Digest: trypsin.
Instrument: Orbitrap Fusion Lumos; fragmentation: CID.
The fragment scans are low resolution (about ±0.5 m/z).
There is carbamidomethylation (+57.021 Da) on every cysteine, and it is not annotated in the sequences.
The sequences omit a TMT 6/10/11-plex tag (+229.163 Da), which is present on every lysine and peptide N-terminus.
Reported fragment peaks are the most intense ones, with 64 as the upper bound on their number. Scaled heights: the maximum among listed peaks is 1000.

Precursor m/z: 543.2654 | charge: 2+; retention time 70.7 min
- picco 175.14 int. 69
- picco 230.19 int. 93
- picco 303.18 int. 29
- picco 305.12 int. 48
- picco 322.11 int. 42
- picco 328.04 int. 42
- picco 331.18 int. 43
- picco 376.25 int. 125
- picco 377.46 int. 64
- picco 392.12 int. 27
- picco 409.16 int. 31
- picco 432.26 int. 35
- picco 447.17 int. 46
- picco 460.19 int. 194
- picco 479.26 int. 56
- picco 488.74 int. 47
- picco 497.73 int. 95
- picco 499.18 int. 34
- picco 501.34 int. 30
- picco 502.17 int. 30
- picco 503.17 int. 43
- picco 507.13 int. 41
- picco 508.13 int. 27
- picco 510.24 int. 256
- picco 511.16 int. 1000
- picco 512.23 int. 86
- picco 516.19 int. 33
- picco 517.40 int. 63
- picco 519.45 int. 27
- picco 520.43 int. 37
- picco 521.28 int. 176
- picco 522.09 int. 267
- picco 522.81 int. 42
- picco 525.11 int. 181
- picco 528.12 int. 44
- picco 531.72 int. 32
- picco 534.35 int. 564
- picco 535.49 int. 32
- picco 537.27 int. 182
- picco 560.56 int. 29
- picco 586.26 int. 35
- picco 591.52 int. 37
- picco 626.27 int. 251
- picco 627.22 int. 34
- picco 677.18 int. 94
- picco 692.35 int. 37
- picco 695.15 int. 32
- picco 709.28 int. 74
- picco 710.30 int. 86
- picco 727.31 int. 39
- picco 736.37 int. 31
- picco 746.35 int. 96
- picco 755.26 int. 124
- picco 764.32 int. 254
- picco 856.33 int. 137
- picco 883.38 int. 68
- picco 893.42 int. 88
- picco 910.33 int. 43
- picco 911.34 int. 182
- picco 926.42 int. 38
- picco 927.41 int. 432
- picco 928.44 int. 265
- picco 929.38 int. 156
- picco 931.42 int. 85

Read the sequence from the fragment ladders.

A neutral mass of 1084.516 Da follows from the precursor at m/z 543.2654 with charge 2+.

y series, C-terminal end first, starting from the mass of water plus a proton (19.018):
y1 175.14: +156.12 = R
y2 322.11: +146.97 = F
y3 409.16: +87.05 = S
y5 626.27: +217.11 = possibly C(+57.02) + G
y6 755.26: +128.99 = E
From the end of the y ladder to the whole peptide (MH+): 330.26 = T with the terminal +229.16

From the N-terminus, the b series, with one proton (1.007) as its origin:
b1 331.18: +330.17 = T with the terminal +229.16
b2 460.19: +129.01 = E
b4 677.18: +216.99 = possibly C(+57.02) + G
b5 764.32: +87.14 = S
b6 911.34: +147.02 = F
Delta (MH+ - H2O - last b): 156.17 = R

Sequence with mass gaps: TE[216.99 Da]SFR.

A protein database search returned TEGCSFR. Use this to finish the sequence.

Gap 216.99 -> GC[Carbamidomethyl] (217.052)
The peptide's calculated mass is 1084.517 Da.

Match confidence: very high, 99%
Labelled peaks:
  534.35 parent-H2O++
  764.32 b5+
  626.27 y5+
  460.19 b2+
  911.34 b6+
  755.26 y6+
  746.35 b5-H2O+
  677.18 b4+
  893.42 b6-H2O+
  175.14 y1+
  883.38 a6+
  331.18 b1+
  322.11 y2+
  432.26 a2+
  499.18 b3-H2O+
  627.22 y5+ iso1
  409.16 y3+
  303.18 a1+
  392.12 y3-NH3+